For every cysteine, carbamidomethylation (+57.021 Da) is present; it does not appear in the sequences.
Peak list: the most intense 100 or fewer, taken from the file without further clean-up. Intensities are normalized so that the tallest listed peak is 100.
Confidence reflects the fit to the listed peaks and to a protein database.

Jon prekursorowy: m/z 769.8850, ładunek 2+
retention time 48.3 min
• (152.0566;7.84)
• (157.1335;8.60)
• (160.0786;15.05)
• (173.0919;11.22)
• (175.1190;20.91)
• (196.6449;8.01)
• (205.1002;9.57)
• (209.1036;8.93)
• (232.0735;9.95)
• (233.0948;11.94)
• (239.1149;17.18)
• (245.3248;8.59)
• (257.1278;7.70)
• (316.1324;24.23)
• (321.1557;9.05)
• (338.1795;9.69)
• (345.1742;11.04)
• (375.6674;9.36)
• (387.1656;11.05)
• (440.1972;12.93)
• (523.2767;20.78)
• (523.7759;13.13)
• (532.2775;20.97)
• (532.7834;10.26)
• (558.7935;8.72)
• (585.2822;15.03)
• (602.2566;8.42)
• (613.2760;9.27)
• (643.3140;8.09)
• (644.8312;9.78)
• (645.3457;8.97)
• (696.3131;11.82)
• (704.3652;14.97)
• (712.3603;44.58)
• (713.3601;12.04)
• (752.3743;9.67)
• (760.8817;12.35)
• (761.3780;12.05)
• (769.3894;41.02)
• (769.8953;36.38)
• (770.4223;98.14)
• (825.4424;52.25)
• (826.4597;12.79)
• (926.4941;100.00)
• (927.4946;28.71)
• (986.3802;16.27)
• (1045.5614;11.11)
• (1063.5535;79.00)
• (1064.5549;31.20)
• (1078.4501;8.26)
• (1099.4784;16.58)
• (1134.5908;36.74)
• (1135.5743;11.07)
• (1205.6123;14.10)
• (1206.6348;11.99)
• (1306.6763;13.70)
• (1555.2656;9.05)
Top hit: MTTAAHTISSSLYR 99%
Elemental formula: C65H107N19O22S | Theoretical neutral mass: 1537.7559 Da | Intensity explained: 63% | Backbone bonds with an ion: 9 of 13 | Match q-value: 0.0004 | Protein match: Extra-cytoplasmic solute receptor (bug, Q1LEX8) | Species: Cupriavidus metallidurans | Neutral mass: 1537.755 Da | Termini: one end was not made by the enzyme | Order not shown by the fragments: T3-A4, S9-L12
Fragment matches: y(8) = 926.4941; y(9) = 1063.5535; y(7) = 825.4424; y(6) = 712.3603; y(10) = 1134.5908; y(9) M+1 = 1064.5549; y(8) M+1 = 927.4946; b(3)-18 = 316.1324; y(9)^2+ = 532.2775; y(1) = 175.1190; y(9)-18^2+ = 523.2767; internal-HT = 239.1149; a(6) = 585.2822; y(13)^2+ = 704.3652; y(12) = 1306.6763; y(9)-18^2+ M+1 = 523.7759; parent-18^2+ = 760.8817; parent-18^2+ M+1 = 761.3780; y(6) M+1 = 713.3601; b(2) = 233.0948; b(7)-18 = 696.3131; internal-TA = 173.0919; b(4)-18 = 387.1656; internal-TTAA = 345.1742; y(9)^2+ M+1 = 532.7834; y(12)-18^2+ = 644.8312; y(2) = 338.1795; a(2) = 205.1002; b(6) = 613.2760; y(2)-17 = 321.1557; internal-AH = 209.1036; y(10)-18^2+ = 558.7935

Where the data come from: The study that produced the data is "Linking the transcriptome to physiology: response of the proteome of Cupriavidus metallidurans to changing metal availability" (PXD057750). The sample comes from Cupriavidus metallidurans CH34. Recorded for this sample: medium: Tris-buffered mineral salt medium with sodium gluconate. Proteolysis was carried out with trypsin. Run on Orbitrap Exploris 480, fragmented with HCD.